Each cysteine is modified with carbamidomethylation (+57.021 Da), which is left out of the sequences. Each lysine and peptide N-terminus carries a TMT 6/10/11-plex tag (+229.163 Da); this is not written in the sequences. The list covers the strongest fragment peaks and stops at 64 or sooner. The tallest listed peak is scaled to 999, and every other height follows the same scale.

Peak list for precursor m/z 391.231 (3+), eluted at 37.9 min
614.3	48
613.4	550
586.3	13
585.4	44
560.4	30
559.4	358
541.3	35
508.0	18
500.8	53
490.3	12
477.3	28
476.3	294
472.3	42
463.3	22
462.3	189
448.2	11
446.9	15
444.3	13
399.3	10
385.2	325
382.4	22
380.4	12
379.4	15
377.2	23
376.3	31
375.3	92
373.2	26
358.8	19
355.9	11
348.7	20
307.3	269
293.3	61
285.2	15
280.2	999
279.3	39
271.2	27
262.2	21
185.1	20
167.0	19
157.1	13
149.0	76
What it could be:
* FVHPSLSR (confidence 0.99)
Chemical formula: C51[13C]4H87N14[15N]O13
Bond coverage: 5 of 7
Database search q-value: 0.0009
Organism: Homo sapiens
Neutral mass: 1170.671 Da
Stretches of unproven order: F1-V2, S7-R8
Peak assignments: y2 262.2, y5-H2O++ 271.2, y5++ 280.2, b3++ 307.3, y6++ 348.7, y3 375.3, y3 isotope 376.3, parent-H2O+++ 385.2, y4 462.3, y4 isotope 463.3, b2 476.3, b2 isotope 477.3, y5-H2O 541.3, y5 559.4, y5 isotope 560.4, a3 585.4, b3 613.4, b3 isotope 614.3

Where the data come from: Organism(s): Homo sapiens. Sample details: run type: fraction series; strain: Jurkat; material: cells; health: T-cell acute lymphoblastic leukemia cell line; time: 4 hours; tmt channels: vehicle (DMSO) x3, ALV1 1 µM, ALV2 1 µM; fraction: 15. Protease for the digest: trypsin. Spectra were recorded on Orbitrap Fusion Lumos using CID fragmentation. The fragment scans are low resolution (about ±0.5 m/z).